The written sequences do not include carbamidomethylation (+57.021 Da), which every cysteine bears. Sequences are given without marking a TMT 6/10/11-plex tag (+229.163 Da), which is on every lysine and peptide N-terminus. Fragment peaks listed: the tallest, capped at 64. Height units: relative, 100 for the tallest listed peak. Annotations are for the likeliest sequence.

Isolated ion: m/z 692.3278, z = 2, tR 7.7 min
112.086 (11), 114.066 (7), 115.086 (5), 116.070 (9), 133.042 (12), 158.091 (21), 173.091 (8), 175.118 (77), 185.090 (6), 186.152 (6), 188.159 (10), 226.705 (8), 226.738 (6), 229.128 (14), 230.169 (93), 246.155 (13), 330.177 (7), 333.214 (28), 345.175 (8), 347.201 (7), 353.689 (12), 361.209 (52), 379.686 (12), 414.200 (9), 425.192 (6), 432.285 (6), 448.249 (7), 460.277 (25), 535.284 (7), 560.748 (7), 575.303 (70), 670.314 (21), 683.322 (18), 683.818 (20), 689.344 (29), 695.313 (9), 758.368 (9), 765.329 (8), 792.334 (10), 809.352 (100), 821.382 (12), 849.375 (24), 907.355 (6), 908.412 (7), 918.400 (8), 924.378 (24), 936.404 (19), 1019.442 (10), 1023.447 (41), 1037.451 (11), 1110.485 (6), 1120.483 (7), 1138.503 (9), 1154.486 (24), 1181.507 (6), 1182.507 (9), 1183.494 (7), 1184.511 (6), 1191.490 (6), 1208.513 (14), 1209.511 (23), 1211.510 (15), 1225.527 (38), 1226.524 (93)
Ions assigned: y(1) +R (175.118); y(2) +A (246.155); y(3) +T (347.201); y(4) +T (448.249); y(5) +S (535.284); y(6) +C (695.313); y(7) +N (809.352); y(8) +D (924.378); y(9) +V (1023.447); b(1) +M (361.209); b(2) +V (460.277); b(3) +D (575.303); b(4) +N (689.344); b(5) +C (849.375); b(6) +S (936.404); b(7) +T (1037.451); b(8) +T (1138.503); y(1)-NH3 (158.091); y(2)-NH3 (229.128); y(3)-NH3 (330.177); y(7)-NH3 (792.334); y(8)-NH3 (907.355); b(6)-H2O (918.400); b(7)-H2O (1019.442); b(8)-H2O (1120.483); a(1) (333.214); a(2) (432.285); a(5) (821.382); a(6) (908.412); p-H2O++ (683.322); p-NH3++ (683.818); int TA (173.091); R-NH3 immonium (112.086); C(cam) immonium (133.042); cleaved tag (230.169)
Proposed peptide: MVDNCSTTAR, probability 99%
PTMs: only the fixed ones | Elemental formula: C51[13C]4H95N16[15N]O20S2 | Theoretical neutral mass: 1382.6485 Da | Bonds covered: 9 of 9 | Source protein: Ketol-acid reductoisomerase, chloroplastic (At3g58610, Q05758) | Taxon: Arabidopsis thaliana | Termini: one end was not made by the enzyme | Order not fixed by the main ion series: none

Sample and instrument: Sample source (organism): Arabidopsis thaliana. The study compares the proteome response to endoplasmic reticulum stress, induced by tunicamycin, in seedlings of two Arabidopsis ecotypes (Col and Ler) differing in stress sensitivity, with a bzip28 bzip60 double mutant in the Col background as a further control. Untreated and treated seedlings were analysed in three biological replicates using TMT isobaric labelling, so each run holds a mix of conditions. Experimental condition: material: whole seedlings. The peptides come from proteins digested with trypsin. MS instrument: Q Exactive | fragmentation: HCD.